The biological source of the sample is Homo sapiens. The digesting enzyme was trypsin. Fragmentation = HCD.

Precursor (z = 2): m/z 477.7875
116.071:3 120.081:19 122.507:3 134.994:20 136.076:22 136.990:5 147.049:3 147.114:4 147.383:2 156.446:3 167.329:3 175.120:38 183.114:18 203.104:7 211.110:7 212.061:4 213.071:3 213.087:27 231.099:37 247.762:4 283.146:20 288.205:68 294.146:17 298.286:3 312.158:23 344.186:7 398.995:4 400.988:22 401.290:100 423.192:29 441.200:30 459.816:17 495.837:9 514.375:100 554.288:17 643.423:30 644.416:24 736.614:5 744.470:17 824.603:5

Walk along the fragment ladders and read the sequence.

With m/z 477.7875 and charge 2+, the precursor has a neutral mass of 953.560 Da.

Start at 19.018 (water plus a proton) and follow the y series from the C-terminus:
y1 175.120: +156.102 = R
y2 288.205: +113.085 = L/I
y3 401.290: +113.085 = L/I
y4 514.375: +113.085 = L/I
y5 643.423: +129.048 = E
y6 744.470: +101.047 = T
Subtracting the last y ion from MH+: 210.10 = a gap, left open

Take a proton (1.007) as the start and read the b series from the N-terminus:
b ion 211.110: +210.103 = a gap, left open
b ion 312.158: +101.048 = T
b ion 441.200: +129.042 = E
b ion 554.288: +113.088 = L/I
Beyond the last b ion, up to the whole peptide (MH+, less water): 382.27 = a gap, left open

Reading, N- to C-terminus: [210.103]TELLLR (unresolved stretches are given as masses). Leu and Ile weigh the same, so both are written L.

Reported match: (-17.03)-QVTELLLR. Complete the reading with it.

210.103 = (-17.03)-QV (calculated 210.100)
Its calculated mass is 953.555 Da, and the precursor gives 953.560.

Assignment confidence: almost certain
Assigned peaks: y4 514.38; y3 401.29; y2 288.21; y1 175.12; int TE 231.10; b4 441.20; y5 643.42; b4-H2O 423.19; int TE-H2O 213.09; b3 312.16; a2 183.11; b3-H2O 294.15; b5 554.29; y6 744.47; int TEL 344.19; int TE-CO 203.10; b2 211.11